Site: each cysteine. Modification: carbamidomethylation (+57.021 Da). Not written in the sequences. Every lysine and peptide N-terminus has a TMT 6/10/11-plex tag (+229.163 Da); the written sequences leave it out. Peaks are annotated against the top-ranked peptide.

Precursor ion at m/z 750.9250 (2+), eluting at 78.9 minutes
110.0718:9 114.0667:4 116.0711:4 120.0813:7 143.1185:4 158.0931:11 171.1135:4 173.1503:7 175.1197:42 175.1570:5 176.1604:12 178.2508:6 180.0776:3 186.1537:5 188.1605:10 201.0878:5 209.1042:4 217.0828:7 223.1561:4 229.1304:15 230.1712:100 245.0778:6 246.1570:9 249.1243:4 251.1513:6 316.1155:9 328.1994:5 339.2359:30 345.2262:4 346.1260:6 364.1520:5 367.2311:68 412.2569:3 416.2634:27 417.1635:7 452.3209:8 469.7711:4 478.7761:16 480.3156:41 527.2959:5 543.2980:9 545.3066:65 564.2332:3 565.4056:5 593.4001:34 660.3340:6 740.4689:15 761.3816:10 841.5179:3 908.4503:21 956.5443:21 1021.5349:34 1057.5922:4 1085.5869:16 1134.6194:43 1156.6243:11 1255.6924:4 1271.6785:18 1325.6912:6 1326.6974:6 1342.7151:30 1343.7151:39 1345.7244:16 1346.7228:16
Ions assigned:
Imm-H: 110.07
Imm-F: 120.08
int(AV-CO): 143.12
y1-NH3+: 158.09
int(AV): 171.11
y1+: 175.12
int(EA): 201.09
int(TD): 217.08
y2-NH3+: 229.13
tag ion: 230.17
int(DE): 245.08
y2+: 246.16
int(FT): 249.12
int(DEA): 316.12
y3-NH3+: 328.20
a1+: 339.24
y3+: 345.23
int(TDE): 346.13
int(FTD): 364.15
b1+: 367.23
b5-H2O++: 412.26
y4+: 416.26
int(TDEA): 417.16
a2+: 452.32
b6-H2O++: 469.77
b6++: 478.78
b2+: 480.32
y5-H2O+: 527.30
b7++: 543.30
y5+: 545.31
a3+: 565.41
b3+: 593.40
y6+: 660.33
b4+: 740.47
y7+: 761.38
b5+: 841.52
y8+: 908.45
b6+: 956.54
y9+: 1021.53
a7+: 1057.59
b7+: 1085.59
y10+: 1134.62
b8+: 1156.62
b9+: 1255.69
Interpretation: HLLFTDEAVAR (almost certain, 99%)
Modifications: only the fixed ones; Molecular formula: C65[13C]4H110N17[15N]O19; Mass error: +3.7 ppm; Explained intensity: 79%; Cleavages seen: 10 of 10; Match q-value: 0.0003; Protein match: Dihydroorotase (pyrC, B8FT12); Taxon: Desulfitobacterium hafniense; Measured neutral mass: 1499.835 Da

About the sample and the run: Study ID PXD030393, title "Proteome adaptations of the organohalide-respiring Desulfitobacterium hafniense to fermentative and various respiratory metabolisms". Organism: Desulfitobacterium hafniense DCB-2. Sample conditions: strain: DCB-2; material: cells; extract: OFF-Gel peptide fraction; fraction: 05. Cleaved with trypsin. Tandem mass spectra were obtained on Orbitrap Fusion Lumos by means of HCD fragmentation.